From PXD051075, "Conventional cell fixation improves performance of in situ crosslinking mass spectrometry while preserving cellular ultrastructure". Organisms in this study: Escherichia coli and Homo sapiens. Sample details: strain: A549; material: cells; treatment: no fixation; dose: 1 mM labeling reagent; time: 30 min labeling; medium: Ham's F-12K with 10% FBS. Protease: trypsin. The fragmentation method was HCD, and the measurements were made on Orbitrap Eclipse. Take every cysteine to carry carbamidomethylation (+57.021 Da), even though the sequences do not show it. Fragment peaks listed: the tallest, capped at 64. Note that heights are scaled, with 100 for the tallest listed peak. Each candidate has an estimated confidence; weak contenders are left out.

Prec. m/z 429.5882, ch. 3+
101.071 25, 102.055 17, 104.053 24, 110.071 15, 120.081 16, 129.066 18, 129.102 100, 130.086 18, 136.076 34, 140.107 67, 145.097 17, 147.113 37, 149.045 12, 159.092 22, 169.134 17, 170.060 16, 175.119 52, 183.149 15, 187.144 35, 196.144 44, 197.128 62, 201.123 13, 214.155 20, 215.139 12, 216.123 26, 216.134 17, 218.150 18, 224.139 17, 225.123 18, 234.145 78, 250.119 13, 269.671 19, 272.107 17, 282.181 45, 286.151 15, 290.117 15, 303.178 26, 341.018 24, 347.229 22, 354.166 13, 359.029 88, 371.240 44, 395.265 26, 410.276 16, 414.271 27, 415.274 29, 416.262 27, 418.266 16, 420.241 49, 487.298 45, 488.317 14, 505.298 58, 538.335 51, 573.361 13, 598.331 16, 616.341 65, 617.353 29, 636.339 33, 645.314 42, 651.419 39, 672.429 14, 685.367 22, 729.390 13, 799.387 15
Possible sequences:
1. GAKPK[+56.0262]LMSAISK | 90%
Mods: propionylation on K5
Matched intensity: 35%
Cleavages seen: 8 of 11
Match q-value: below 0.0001
Protein's organism: Homo sapiens
Observed mass: 1285.743 Da
Labelled peaks: 101.071 is a2; 104.053 is M immonium; 120.081 is b3-H2O^2; 129.066 is b2; 129.102 is y1-H2O; 130.086 is y1-NH3; 147.113 is y1; 201.123 is y4-NH3^2; 216.134 is y2-H2O; 234.145 is y2; 269.671 is b5^2; 272.107 is int. MSA-H2O; 290.117 is int. MSA; 347.229 is y3; 395.265 is int. PK[+56.0262]L; 410.276 is int. KPK[+56.0262]; 418.266 is y4; 505.298 is y5; 538.335 is b5; 636.339 is y6; 651.419 is b6